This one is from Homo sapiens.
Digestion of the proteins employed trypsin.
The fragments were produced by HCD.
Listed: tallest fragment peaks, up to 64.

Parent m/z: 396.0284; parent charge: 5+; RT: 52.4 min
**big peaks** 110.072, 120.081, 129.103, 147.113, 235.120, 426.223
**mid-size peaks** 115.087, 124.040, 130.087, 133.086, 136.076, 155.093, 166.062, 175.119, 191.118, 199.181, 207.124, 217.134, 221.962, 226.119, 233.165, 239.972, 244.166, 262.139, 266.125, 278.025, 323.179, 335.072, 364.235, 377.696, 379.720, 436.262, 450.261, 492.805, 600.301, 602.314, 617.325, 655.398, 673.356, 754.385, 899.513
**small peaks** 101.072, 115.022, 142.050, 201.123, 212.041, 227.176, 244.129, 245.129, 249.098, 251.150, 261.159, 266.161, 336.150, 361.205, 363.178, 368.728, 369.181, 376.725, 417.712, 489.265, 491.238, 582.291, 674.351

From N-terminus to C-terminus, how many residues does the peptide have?
16 residues long.

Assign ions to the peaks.
147.113 (y1) | 262.139 (y2) | 361.205 (y3) | 489.265 (y4) | 617.325 (y5) | 754.385 (y6) | 377.696 (y6++) | 426.223 (y7++) | 227.176 (b2) | 364.235 (b3) | 655.398 (b5) | 376.725 (b6++) | 899.513 (b7) | 450.261 (b7++) | 129.103 (y1-H2O) | 130.087 (y1-NH3) | 244.129 (y2-H2O) | 600.301 (y5-NH3) | 369.181 (y6-NH3++) | 417.712 (y7-NH3++) | 199.181 (a2) | 207.124 (PH-CO internal) | 217.134 (PF-CO internal) | 233.165 (FI-CO internal) | 235.120 (PH internal) | 245.129 (PF internal) | 251.150 (LH internal) | 261.159 (FI internal) | 266.125 (HQ internal) | 266.161 (HK internal) | 363.178 (PHQ internal) | 491.238 (PHQQ internal) | 101.072 (imm. Q) | 110.072 (imm. H) | 120.081 (imm. F) | 136.076 (imm. Y)

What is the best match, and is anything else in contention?
  LLHKYPFILPHQQVDK [high, 99%]